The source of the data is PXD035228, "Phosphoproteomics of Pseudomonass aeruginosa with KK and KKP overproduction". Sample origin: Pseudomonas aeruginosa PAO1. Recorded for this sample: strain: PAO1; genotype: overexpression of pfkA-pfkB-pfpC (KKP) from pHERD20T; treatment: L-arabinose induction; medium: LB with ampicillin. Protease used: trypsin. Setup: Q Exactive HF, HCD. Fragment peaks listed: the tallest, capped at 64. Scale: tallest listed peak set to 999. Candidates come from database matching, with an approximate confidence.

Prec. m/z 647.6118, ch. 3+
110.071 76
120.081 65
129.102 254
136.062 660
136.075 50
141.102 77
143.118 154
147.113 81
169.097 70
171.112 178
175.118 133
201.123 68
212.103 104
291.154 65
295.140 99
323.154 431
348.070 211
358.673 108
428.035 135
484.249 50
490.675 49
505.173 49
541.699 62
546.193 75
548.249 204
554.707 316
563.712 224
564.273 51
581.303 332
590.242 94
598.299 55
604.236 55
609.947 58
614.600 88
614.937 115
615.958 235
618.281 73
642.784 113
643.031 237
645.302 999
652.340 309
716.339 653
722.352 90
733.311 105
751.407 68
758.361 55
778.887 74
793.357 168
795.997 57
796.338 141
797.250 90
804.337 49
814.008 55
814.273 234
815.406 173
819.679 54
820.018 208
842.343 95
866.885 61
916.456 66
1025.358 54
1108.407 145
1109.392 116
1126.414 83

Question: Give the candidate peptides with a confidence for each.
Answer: VAGNDY(+79.97)NPNTVAPPEM(+15.99)R (prob. 99%)

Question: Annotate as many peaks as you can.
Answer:
y1	175.118
y4	548.249
y5	645.302
y5++	323.154
y6	716.339
y6++	358.673
y7	815.406
y8	916.456
y10++	564.273
b2	171.112
b7	814.273
b10	1126.414
y4-CH4SO	484.249
y5-CH4SO	581.303
y5-CH4SO++	291.154
y6-CH4SO	652.340
y7-CH4SO	751.407
b7-NH3	797.250
b10-H2O	1108.407
b10-NH3	1109.392
a2	143.118
int. AP-CO	141.102
int. AP	169.097
int. TV	201.123
int. NP	212.103
imm(Y)	136.075

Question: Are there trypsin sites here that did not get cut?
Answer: No site was missed.

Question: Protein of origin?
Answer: ParB-like N-terminal domain-containing protein (PA2126, Q9I1Y9), residues 59 to 75.

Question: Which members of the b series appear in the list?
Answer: b2, b7 and b10.